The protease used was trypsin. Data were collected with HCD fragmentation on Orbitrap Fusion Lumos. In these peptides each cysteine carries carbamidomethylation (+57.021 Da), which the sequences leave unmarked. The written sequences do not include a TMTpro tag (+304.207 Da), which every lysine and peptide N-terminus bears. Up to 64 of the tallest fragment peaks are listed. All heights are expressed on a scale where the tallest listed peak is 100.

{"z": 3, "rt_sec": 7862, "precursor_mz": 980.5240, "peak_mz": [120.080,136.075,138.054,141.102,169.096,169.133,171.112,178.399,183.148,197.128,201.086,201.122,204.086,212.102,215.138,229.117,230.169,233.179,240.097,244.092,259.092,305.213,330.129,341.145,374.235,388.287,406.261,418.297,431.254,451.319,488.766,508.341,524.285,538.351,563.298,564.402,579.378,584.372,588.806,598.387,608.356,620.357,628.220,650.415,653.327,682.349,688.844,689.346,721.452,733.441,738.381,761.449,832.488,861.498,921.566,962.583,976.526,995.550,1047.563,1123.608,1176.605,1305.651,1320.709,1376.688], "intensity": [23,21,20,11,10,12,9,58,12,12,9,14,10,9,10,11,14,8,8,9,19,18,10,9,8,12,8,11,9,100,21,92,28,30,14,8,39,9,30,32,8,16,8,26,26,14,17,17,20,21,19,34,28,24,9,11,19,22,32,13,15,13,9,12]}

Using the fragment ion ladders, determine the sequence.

The neutral mass is 2938.550 Da for the 3+ precursor at m/z 980.5240.

The y-ion series, read from the C-terminus, with a start of 19.018 (water plus a proton):
y1 451.319: +432.301 = K(+304.21)
y2 598.387: +147.068 = F
y3 761.449: +163.062 = Y
y4 832.488: +71.039 = A
y5 995.550: +163.062 = Y
y6 1123.608: +128.058 = Q
Gap from the last y ion to MH+: 1815.95 = a gap, left open

b series, read from the N-terminus, starting from a proton (1.007):
b1 406.261: +405.254 = T with the terminal +304.21
b3 620.357: +214.096 = a gap that may be D + V (this step gives no order)
b4 733.441: +113.084 = L/I
b5 861.498: +128.057 = Q
b6 976.526: +115.028 = D
b7 1047.563: +71.037 = A
b8 1176.605: +129.042 = E
b9 1305.651: +129.046 = E
b10 1376.688: +71.037 = A

b 1376.688 plus y 1123.608 differs from the neutral mass plus two protons by 440.27 = a gap, left open

Together the steps give T<214.096>LQDAEEA<440.27>QYAYFK, with each open stretch written as its mass. Each L may be isoleucine.

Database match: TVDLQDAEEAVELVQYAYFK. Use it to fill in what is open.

The gap of 214.096 is VD, calculated 214.095.
The gap of 440.27 is VELV, calculated 440.263.
Whole peptide: calculated 2938.546 Da, measured 2938.550.

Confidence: high
Matched peaks: 120.080 imm F, 136.075 imm Y, 305.213 cleaved tag, 330.129 int AEE, 406.261 b1, 451.319 y1, 598.387 y2, 620.357 b3, 733.441 b4, 761.449 y3, 832.488 y4, 861.498 b5, 976.526 b6, 995.550 y5, 1047.563 b7, 1123.608 y6, 1176.605 b8, 1305.651 b9, 1376.688 b10